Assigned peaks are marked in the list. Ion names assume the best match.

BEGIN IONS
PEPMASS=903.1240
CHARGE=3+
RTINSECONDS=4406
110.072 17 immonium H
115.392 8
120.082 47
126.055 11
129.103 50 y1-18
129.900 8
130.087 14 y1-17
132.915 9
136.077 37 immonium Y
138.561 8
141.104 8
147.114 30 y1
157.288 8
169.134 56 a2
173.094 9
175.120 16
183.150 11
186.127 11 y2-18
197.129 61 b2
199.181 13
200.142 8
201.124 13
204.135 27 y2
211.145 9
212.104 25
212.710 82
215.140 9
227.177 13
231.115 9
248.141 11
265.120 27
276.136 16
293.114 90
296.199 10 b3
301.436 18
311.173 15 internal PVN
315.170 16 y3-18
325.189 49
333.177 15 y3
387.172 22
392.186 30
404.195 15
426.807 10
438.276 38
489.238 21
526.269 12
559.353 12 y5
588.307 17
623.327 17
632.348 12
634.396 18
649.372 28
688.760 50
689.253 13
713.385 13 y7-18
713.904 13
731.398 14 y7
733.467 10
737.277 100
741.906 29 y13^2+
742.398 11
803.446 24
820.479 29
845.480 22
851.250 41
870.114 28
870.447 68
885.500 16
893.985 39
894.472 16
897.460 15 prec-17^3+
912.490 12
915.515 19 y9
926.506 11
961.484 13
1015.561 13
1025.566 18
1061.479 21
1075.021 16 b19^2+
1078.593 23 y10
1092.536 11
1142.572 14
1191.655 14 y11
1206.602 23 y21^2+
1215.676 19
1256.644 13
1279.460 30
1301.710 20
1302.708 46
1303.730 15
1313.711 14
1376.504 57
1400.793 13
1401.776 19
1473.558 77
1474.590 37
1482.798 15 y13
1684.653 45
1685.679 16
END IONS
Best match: VPVNDEEQTNVPH[Carbamidomethyl]IYAIGDILEGK
Confidence in the match: tentative
Other contenders: n/a

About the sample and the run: The sample comes from Danio rerio. Sample conditions: material: gastrointestinal tract. Digestion protease: trypsin. The peptide ions were fragmented by HCD; the mass spectrometer was Q Exactive HF.